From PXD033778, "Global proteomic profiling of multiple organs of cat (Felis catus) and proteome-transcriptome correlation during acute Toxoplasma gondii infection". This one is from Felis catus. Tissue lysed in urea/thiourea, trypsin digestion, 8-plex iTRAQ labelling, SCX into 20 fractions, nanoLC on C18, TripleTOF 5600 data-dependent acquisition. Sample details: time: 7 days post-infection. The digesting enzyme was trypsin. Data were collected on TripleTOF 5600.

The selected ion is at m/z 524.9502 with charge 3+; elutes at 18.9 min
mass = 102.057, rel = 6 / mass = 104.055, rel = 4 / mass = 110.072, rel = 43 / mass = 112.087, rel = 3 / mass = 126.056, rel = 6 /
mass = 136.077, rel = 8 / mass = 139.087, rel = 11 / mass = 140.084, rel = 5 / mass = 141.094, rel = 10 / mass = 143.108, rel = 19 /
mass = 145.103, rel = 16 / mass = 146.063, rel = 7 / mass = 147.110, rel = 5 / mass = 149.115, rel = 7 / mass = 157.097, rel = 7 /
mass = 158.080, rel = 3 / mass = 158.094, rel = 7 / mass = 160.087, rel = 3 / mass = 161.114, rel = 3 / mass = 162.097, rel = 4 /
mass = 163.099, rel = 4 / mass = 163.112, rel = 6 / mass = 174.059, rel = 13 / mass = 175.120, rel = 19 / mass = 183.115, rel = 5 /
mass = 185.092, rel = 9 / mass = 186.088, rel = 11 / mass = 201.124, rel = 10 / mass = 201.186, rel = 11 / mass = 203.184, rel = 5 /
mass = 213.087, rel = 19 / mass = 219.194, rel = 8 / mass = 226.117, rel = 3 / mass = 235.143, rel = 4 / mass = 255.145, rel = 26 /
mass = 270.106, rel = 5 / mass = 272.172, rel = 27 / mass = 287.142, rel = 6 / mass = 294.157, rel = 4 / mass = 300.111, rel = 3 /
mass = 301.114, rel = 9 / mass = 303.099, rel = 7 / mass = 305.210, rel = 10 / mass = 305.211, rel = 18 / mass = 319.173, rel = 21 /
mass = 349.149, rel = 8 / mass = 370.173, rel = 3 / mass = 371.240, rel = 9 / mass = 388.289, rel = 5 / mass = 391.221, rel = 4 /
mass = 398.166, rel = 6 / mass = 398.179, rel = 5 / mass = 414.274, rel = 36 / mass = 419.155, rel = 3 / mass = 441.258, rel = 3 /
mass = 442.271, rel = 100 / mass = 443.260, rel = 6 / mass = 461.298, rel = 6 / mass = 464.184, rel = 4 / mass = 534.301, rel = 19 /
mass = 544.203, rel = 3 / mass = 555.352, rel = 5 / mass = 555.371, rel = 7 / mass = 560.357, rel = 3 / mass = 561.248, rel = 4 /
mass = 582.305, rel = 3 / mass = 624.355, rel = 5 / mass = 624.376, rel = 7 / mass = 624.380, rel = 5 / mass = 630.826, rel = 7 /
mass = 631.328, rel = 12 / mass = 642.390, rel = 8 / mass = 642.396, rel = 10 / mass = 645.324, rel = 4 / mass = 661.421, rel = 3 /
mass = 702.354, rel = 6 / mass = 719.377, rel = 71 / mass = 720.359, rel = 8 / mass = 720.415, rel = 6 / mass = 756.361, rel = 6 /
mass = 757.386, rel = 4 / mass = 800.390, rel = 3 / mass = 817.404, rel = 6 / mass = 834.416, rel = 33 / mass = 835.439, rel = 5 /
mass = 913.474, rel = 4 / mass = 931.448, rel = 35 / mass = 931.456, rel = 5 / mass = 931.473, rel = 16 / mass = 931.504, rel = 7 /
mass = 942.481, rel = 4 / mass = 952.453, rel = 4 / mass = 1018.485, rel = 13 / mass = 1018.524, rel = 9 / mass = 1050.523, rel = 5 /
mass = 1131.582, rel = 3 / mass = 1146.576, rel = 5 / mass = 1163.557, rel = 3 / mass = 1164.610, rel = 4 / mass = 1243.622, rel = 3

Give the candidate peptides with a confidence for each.
(itraq8)-HLSPDGQYVPR
Certainty: very high, 99%

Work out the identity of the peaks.
110.072 [immonium H] | 112.087 [immonium R-NH3] | 136.077 [immonium Y] | 157.097 [internal SP-CO] | 158.094 [y1-NH3] | 175.120 [y1] | 185.092 [internal SP] | 186.088 [internal GQ] | 201.124 [internal LS] | 213.087 [internal PD] | 255.145 [y2-NH3] | 270.106 [internal PDG] | 272.172 [y2] | 301.114 [internal DGQ] | 305.211 [cleaved tag] | 349.149 [internal GQY] | 371.240 [y3] | 398.166 [internal PDGQ] | 414.274 [a1] | 442.271 [b1] | 534.301 [y4] | 555.352 [b2] | 624.376 [b3-H2O] | 642.390 [b3] | 645.324 [y5-NH3] | 702.354 [y6-NH3] | 719.377 [y6] | 834.416 [y7] | 931.456 [y8] | 1018.485 [y9] | 1131.582 [y10]